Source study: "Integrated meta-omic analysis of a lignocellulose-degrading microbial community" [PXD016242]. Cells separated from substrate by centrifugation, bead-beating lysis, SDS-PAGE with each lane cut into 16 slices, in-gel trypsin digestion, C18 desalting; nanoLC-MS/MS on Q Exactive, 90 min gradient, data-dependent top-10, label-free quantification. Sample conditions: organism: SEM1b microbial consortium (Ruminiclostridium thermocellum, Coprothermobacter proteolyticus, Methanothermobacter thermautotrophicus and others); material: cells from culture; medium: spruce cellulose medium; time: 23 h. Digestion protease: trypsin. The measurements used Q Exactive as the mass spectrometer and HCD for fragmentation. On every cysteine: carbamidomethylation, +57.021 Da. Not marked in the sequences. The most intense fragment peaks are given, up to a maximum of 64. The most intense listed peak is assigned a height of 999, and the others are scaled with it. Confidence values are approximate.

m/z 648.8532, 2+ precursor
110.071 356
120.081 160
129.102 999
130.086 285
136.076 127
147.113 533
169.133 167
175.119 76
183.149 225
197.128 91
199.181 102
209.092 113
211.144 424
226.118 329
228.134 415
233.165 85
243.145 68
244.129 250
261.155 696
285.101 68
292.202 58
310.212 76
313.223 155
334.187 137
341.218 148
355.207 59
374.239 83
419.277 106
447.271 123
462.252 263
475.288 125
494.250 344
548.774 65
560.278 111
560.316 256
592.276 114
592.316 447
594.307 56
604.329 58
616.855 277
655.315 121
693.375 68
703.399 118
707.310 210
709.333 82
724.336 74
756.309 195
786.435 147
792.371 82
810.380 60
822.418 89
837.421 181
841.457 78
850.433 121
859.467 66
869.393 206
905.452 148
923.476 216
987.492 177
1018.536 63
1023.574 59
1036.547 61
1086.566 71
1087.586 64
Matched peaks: 147.11 y1+ +K; 261.16 y2+ +N; 374.24 y3+ +I; 475.29 y4+ +T; 604.33 y5+ +E; 703.40 y6+ +V; 850.43 y7+ +M[Oxidation]; 987.49 y8+ +H; 494.25 y8++; 1086.57 y9+ +V; 592.32 y10++ +P; 211.14 b2+ +IP; 310.21 b3+ +V; 447.27 b4+ +H; 594.31 b5+ +M[Oxidation]; 693.38 b6+ +V; 822.42 b7+ +E; 1036.55 b9+ +TI; 129.10 y1-H2O+; 130.09 y1-NH3+; 243.15 y2-H2O+; 244.13 y2-NH3+; 786.44 y7-CH4SO+; 462.25 y8-CH4SO++; 292.20 b3-H2O+; 859.47 b8-CH4SO+; 905.45 b8-H2O+; 1018.54 b9-H2O+; 183.15 a2+; 419.28 a4+; 616.86 precursor-CH4SO++; 169.13 PV-CO internal; 197.13 PV internal; 228.13 IN internal; 285.10 HM[Oxidation] internal; 334.19 PVH internal; 709.33 PVHM[Oxidation]VE internal; 110.07 Imm-H
Sequence: IPVHM[Oxidation]VETINK [0.99]
Modified residues: oxidation on M5; Chemical formula: C57H97N15O17S; Theoretical neutral mass: 1295.6908 Da; Precursor mass error: +0.8 ppm; Bonds covered: 10 of 10; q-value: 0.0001; Measured neutral mass: 1295.692 Da